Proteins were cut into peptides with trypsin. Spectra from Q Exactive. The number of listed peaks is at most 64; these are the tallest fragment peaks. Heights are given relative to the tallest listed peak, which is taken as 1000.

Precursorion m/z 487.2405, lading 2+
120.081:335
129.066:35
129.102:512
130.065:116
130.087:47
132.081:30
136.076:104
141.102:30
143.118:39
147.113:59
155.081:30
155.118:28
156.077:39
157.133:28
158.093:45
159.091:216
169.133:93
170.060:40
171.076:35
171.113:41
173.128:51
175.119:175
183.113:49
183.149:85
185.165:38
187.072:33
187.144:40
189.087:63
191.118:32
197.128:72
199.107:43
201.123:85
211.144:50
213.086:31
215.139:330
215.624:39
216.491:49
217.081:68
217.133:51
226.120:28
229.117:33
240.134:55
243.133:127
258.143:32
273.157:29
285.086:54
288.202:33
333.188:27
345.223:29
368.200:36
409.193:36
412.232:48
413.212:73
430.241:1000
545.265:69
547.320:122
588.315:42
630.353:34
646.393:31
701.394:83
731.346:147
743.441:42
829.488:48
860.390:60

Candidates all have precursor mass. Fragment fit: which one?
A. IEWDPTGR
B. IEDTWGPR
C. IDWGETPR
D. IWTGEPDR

Select A (IEWDPTGR). Matches among the b and y ions: 8 for A, 5 for B, 3 for C and 2 for D.

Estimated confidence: very high, 99%
Assigned peaks: y4 (430.241) | a2 (215.139) | imm. W (159.091) | y1 (175.119) | y6 (731.346) | b2 (243.133) | y4-NH3 (413.212) | y5 (545.265) | y7 (860.390) | y4-H2O (412.232) | y1-NH3 (158.093) | internal PT (199.107) | internal PT-CO (171.113) | y4²⁺ (215.624) | internal DP (213.086) | y3 (333.188)